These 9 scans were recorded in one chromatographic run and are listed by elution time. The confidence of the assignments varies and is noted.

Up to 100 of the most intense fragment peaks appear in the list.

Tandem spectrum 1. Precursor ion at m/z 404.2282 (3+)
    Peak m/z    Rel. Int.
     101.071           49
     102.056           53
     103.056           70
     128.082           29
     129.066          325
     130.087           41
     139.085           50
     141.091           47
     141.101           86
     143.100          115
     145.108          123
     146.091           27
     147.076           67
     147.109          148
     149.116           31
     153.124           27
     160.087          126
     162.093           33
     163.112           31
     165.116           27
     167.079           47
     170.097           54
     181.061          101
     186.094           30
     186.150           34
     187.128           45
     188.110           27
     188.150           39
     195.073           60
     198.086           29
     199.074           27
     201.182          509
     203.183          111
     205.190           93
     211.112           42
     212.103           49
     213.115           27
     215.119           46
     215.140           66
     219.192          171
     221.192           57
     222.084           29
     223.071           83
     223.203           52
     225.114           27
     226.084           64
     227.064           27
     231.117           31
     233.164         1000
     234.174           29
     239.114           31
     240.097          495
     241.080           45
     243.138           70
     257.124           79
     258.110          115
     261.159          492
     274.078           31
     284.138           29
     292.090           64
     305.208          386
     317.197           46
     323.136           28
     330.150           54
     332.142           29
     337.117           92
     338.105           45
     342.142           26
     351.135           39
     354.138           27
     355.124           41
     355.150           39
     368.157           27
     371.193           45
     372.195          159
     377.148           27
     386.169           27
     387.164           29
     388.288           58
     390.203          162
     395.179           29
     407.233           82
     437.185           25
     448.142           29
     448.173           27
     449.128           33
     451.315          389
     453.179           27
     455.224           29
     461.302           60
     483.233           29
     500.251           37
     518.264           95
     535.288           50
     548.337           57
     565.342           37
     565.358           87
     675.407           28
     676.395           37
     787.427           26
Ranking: unknown

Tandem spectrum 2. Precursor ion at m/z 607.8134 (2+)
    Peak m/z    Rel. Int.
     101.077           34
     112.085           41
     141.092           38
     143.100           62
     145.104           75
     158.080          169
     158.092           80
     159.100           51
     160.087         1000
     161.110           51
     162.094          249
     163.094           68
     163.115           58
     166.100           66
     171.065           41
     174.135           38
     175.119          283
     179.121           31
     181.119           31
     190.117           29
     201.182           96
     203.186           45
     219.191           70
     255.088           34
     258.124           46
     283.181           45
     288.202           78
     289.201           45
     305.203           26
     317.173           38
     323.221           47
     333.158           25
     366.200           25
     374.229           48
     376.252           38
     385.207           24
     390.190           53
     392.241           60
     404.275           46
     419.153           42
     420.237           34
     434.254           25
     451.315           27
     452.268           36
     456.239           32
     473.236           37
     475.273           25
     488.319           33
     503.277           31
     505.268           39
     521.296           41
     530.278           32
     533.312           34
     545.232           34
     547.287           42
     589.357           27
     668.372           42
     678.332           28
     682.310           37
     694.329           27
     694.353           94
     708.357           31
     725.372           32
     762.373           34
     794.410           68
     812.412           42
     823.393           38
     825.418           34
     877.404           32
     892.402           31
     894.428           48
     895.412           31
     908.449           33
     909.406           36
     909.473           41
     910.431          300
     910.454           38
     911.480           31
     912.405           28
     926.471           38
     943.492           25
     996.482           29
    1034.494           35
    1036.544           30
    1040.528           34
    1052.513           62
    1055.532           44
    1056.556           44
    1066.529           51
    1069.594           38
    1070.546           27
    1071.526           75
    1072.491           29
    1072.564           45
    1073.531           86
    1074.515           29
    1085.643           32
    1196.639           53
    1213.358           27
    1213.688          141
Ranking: {"[iTRAQ8plex]-SEFGSLDR": 0.85}
Modified residues: an iTRAQ 8-plex tag on the N-terminus
Elemental formula: C45[13C]7H83N14[15N]O18
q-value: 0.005
Species: Mus musculus
Labelled peaks:
- y1, 175.12
- y6, 694.35
- y1-NH3, 158.09
- b5-H2O, 794.41
- b1, 392.24
- y5, 547.29
- b5, 812.41
- b2, 521.30
- y7, 823.39
- y4-NH3, 473.24
- b7, 1040.53
- b4, 725.37
- b2-H2O, 503.28

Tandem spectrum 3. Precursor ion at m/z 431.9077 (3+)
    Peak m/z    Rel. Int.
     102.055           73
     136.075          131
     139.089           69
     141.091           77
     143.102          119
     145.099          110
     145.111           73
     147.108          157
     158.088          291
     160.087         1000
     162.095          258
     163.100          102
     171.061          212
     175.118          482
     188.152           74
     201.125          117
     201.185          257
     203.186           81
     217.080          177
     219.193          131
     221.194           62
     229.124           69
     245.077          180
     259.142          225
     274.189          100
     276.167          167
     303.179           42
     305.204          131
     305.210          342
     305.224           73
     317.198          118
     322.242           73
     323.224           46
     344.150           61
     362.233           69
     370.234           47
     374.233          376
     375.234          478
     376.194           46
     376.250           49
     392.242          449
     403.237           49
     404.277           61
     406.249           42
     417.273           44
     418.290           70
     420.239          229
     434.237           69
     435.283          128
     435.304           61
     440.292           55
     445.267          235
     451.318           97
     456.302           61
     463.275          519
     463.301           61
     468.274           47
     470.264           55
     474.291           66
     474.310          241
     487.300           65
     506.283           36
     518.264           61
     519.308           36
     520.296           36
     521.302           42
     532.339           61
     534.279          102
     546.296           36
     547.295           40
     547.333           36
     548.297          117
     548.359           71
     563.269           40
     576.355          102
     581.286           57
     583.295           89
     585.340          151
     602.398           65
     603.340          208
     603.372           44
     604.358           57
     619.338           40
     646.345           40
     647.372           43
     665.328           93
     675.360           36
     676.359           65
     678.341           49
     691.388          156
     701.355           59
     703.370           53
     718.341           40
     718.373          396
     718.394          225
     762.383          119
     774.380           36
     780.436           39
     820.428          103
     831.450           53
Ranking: unidentified

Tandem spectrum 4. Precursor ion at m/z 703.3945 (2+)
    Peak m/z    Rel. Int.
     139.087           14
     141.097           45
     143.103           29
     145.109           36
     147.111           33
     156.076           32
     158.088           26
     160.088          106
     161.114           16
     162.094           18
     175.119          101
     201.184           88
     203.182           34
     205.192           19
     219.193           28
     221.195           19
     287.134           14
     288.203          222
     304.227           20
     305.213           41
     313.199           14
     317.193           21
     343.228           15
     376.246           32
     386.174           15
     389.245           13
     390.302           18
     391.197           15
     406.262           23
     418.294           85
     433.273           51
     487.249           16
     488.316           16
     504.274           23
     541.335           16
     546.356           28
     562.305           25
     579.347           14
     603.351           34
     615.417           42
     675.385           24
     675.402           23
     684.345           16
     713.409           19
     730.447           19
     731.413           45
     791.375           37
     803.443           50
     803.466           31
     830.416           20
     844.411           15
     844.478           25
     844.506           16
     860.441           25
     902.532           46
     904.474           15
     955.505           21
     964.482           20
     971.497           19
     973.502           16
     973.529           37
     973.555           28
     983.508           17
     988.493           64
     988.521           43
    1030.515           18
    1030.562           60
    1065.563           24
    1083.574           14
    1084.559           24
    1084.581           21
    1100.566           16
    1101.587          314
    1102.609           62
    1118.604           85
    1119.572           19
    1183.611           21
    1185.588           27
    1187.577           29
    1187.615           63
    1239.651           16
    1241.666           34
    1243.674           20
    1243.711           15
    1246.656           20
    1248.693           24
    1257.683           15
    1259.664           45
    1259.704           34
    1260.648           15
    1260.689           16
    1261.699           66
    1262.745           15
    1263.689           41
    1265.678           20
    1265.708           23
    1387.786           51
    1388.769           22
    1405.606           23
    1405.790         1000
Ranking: {"[iTRAQ8plex]-LQEQVTDLR": 0.80}
Labelled peaks:
- precursor, 1405.79
- b7-NH3, 1101.59
- y2, 288.20
- y1, 175.12
- b7, 1118.60
- b1, 418.29
- y8, 988.49
- b5, 902.53
- y6, 731.41
- whole tag, 305.21
- y5, 603.35
- b4, 803.47
- b2, 546.36
- y7, 860.44
- y4, 504.27
- b3, 675.40
- y8-NH3, 971.50
- a1, 390.30
- y4-NH3, 487.25

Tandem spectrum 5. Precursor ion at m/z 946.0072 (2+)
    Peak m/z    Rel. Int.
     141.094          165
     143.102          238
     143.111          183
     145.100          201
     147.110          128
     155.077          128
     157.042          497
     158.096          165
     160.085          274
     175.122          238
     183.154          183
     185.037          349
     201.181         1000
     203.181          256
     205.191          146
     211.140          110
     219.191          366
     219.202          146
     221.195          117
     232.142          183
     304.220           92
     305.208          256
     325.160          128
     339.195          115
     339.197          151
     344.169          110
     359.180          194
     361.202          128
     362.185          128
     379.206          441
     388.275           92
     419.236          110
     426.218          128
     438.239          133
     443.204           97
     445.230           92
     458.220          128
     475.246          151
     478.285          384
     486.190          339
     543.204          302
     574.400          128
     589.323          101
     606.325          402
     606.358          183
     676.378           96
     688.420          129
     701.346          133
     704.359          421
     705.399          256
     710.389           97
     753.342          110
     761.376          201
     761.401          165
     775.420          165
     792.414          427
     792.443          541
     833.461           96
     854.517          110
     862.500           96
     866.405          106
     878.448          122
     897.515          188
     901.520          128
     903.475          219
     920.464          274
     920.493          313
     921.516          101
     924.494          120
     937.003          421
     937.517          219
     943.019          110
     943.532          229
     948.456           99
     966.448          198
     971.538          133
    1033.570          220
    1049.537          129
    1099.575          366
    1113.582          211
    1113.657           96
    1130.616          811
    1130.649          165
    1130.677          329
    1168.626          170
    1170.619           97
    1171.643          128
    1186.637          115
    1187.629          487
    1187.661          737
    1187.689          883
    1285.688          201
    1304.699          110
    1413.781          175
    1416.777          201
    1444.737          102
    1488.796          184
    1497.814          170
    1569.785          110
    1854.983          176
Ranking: none found

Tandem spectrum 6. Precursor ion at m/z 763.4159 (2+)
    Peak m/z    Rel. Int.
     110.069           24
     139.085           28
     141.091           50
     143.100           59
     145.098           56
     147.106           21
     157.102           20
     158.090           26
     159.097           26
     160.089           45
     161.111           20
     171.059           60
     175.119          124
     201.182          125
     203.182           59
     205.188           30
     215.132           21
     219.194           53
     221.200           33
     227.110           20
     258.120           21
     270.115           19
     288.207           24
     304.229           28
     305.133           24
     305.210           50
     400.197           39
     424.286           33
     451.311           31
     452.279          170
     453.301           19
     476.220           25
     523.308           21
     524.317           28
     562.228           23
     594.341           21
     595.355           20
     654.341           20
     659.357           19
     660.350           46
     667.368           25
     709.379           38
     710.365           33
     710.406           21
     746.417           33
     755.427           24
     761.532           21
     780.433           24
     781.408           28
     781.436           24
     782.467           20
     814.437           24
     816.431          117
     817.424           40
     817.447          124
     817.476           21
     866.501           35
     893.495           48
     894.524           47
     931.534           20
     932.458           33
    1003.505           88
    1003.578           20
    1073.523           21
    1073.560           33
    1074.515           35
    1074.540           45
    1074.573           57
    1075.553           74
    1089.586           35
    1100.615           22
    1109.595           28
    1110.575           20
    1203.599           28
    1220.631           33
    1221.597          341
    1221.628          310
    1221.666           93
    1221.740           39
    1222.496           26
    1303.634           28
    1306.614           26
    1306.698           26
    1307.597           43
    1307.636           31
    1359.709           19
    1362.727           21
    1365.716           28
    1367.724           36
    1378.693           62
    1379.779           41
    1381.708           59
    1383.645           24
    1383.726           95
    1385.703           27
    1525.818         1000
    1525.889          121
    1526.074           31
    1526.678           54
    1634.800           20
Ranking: unidentified

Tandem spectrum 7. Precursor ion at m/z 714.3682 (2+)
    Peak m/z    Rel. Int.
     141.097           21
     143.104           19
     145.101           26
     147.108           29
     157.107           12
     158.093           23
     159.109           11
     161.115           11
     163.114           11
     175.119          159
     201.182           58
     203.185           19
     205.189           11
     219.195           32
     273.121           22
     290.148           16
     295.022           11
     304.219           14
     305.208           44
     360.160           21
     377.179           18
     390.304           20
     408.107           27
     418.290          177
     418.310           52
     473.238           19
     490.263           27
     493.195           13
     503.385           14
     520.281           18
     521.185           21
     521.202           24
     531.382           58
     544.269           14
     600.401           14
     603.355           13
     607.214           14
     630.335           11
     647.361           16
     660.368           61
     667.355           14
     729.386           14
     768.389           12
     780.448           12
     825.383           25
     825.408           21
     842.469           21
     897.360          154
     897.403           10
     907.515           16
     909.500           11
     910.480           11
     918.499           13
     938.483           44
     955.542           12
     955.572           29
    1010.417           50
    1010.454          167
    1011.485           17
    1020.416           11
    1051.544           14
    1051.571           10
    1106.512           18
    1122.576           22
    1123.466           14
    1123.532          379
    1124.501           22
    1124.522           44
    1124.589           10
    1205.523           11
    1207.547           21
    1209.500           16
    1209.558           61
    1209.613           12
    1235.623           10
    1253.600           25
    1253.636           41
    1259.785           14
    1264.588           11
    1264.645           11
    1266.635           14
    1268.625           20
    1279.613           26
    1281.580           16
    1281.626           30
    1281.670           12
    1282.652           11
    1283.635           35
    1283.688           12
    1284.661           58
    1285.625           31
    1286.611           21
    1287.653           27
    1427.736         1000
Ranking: no peptide assigned

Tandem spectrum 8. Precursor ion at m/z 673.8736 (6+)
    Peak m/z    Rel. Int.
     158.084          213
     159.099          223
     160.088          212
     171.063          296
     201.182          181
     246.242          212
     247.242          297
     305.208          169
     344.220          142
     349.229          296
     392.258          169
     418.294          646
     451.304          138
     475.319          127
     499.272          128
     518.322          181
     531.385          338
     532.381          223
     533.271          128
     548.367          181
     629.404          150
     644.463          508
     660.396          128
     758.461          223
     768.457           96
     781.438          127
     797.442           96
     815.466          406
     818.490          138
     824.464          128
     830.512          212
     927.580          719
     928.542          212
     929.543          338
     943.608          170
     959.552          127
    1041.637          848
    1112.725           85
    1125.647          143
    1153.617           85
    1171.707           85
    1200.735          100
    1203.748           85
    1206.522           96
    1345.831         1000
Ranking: none found

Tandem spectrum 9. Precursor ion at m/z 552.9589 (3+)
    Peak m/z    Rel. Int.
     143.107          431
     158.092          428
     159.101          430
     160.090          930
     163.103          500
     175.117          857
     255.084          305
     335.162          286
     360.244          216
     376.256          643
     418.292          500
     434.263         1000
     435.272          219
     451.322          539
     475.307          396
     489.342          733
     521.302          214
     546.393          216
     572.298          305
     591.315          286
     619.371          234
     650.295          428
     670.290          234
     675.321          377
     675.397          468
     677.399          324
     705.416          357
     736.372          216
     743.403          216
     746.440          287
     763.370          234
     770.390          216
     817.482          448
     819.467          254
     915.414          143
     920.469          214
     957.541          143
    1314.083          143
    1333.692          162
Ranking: not identified

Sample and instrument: Sample organism: Mus musculus. Conditions of this sample: material: cultured fibroblast cells; time: 24 h treatment; medium: DMEM with 10% fetal bovine serum; mixed in run: normal NIH-3T3 and Ras-transformed NIH-3T3 cells treated with vehicle (DMSO), geldanamycin, PU-H71 or pochoxime A. Protease for the digest: trypsin. The mass spectrometer used for acquisition was TripleTOF 5600.